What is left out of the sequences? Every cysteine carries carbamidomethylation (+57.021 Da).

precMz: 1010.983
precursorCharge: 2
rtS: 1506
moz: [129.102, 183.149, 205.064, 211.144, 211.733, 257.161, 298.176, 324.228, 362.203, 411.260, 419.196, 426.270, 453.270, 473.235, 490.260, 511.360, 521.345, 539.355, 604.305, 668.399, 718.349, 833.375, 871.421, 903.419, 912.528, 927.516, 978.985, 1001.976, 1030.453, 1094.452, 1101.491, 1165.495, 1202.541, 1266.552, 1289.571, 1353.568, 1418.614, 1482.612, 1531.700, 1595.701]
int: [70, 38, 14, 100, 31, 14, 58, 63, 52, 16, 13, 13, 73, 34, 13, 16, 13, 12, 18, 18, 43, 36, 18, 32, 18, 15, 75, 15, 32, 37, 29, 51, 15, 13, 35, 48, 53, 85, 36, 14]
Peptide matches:
* KSPLIESTANM[Oxidation]DNNQSQK (99%)
Monoisotopic mass: 2019.9531 Da
Order taken from the database: K1-S2, P3-L4, S7-T8, N10-M11, S16-K18
Fragment matches:
129.102 y1-H2O
183.149 internal-PL-CO
211.144 internal-PL
257.161 y2-H2O
298.176 internal-SPL
324.228 internal-PLI
362.203 y3
411.260 internal-SPLI
426.270 b4
453.270 internal-PLIE
473.235 y4-NH3
490.260 y4
511.360 a5
521.345 b5-H2O
539.355 b5
604.305 y5
668.399 b6
718.349 y6
833.375 y7
871.421 y16-CH4SO++
903.419 y16++
927.516 b9
978.985 precursor-CH4SO++
1001.976 precursor-H2O++
1030.453 y9-CH4SO
1094.452 y9
1101.491 y10-CH4SO
1165.495 y10
1202.541 y11-CH4SO
1289.571 y12-CH4SO
1353.568 y12
1418.614 y13-CH4SO
1482.612 y13
1531.700 b14
1595.701 y14

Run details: The sample analysed here came from Homo sapiens. Sample details: material: T lymphocyte nuclei; extract: TiO2 phosphopeptide enrichment; silac mix: resting vs IL-2 stimulated 5 min. The digestion used trypsin. Peptide fragmentation: HCD.